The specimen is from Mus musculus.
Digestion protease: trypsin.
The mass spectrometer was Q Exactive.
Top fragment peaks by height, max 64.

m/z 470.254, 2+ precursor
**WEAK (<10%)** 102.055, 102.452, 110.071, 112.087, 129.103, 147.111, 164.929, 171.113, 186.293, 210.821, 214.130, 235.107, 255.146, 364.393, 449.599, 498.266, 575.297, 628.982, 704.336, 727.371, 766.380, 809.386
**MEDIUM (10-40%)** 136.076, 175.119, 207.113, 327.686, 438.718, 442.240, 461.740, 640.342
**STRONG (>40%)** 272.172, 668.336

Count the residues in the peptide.
8 amino acid residues.

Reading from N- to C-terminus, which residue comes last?
That is arginine (R).

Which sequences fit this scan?
LGDRPEPR (prob. 95%)

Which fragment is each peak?
175.119 y(1), 272.172 y(2), 498.266 y(4), 327.686 y(5)(2+), 171.113 b(2), 442.240 b(4), 668.336 b(6), 255.146 y(2)-NH3, 809.386 y(7)-NH3, 640.342 a(6), 461.740 parent-NH3(2+), 102.055 imm(E), 112.087 imm(R-NH3)